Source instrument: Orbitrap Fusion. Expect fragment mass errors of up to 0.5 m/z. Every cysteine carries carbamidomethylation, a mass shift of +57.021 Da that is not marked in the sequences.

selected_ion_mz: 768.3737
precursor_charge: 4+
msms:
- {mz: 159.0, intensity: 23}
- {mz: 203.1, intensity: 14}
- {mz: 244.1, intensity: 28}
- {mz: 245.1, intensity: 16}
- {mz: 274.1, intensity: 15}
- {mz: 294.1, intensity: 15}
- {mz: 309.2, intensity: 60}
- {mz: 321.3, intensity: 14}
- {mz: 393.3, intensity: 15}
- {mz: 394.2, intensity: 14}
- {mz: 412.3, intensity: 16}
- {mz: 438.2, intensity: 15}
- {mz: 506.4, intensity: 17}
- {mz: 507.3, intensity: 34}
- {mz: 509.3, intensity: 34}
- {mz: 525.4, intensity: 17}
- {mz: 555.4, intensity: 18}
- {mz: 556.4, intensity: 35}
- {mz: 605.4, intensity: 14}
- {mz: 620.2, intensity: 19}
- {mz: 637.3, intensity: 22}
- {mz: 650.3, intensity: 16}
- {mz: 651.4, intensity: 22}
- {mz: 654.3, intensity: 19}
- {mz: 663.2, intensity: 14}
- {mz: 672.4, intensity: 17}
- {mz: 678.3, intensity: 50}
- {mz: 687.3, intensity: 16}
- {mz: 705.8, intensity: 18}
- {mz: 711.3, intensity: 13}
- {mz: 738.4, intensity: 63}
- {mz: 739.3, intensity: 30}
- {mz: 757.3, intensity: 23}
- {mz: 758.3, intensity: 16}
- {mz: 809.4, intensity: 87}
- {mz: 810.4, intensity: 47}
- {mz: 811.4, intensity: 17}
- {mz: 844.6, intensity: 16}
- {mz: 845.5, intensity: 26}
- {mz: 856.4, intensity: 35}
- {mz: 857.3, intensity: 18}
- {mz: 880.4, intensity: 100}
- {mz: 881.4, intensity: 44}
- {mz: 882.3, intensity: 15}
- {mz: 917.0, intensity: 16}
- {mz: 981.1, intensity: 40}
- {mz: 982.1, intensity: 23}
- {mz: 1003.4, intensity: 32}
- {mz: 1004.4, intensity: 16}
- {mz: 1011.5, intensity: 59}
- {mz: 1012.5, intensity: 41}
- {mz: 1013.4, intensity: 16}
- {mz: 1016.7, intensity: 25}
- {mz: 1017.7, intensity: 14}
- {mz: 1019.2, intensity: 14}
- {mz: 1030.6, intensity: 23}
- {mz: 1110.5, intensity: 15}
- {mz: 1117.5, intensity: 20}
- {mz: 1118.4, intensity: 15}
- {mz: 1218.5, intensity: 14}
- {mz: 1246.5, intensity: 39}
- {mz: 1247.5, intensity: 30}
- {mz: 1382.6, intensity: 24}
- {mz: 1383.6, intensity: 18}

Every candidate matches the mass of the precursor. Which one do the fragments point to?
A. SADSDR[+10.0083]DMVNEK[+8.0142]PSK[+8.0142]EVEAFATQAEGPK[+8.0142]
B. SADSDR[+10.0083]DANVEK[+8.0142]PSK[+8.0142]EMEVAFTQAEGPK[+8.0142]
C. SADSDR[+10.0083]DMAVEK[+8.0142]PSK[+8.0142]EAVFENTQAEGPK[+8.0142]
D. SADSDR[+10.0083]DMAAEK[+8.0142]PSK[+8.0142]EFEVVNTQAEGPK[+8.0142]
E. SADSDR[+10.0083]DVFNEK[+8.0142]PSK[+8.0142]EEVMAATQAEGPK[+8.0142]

Choice E (SADSDR[+10.0083]DVFNEK[+8.0142]PSK[+8.0142]EEVMAATQAEGPK[+8.0142]).

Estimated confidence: confident, 99%
Fragment assignments:
159.0,b2
274.1,b3
309.2,y3
438.2,y4
506.4,y10^2+
509.3,y5
620.2,y6-NH3 or y12^2+
637.3,y6
654.3,b17^3+
687.3,b18^3+
738.4,y7
739.3,y7 M+1
757.3,b7
809.4,y8
810.4,y8 M+1
856.4,b8
857.3,b8 M+1
880.4,y9
881.4,y9 M+1
981.1,b17^2+
1003.4,b9
1004.4,b9 M+1
1011.5,y10
1012.5,y10 M+1
1030.6,b18^2+
1110.5,y11
1117.5,b10
1118.4,b10 M+1
1218.5,a11
1246.5,b11
1247.5,b11 M+1
1382.6,b12
1383.6,b12 M+1